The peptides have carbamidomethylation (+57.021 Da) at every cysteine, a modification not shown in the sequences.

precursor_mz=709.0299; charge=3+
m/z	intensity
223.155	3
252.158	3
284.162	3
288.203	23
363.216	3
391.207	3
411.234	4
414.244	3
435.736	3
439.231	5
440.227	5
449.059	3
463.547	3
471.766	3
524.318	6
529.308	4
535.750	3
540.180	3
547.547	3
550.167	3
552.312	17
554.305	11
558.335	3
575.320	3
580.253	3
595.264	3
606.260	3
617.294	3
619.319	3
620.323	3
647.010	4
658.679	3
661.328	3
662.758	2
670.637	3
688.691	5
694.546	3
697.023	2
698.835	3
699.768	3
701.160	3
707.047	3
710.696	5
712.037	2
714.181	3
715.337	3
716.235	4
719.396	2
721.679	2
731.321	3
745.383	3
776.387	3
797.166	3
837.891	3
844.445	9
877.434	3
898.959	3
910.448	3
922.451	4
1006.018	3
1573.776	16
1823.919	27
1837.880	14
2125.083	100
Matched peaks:
m/z 284.162: b3-H2O
m/z 288.203: y2
m/z 391.207: internal PGVH
m/z 411.234: a4
m/z 439.231: b4
m/z 471.766: b9^2
m/z 524.318: a5
m/z 535.750: y10^2
m/z 552.312: b5
m/z 575.320: y5
m/z 619.319: internal PGVHID
m/z 910.448: b18-H2O^2
m/z 1573.776: y15
m/z 1823.919: y17
m/z 1837.880: b18
m/z 2125.083: precursor
Proposed peptide: TSIHLPGVHIDAHGDTADIR - high, 90%
Modified residues: none
Mass error: -1.6 ppm
Backbone bonds with an ion: 7 of 19
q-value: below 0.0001
Protein match: Exported protein (CCNA_01521, A0A0H3C6U0)
Protein's organism: Caulobacter vibrioides

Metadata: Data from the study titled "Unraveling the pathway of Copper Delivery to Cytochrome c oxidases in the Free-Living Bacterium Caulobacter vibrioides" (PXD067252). Sample from Caulobacter vibrioides NA1000. Sample details: strain: NA1000; material: whole cells. The peptides come from proteins digested with trypsin. The mass spectrometer was timsTOF Pro.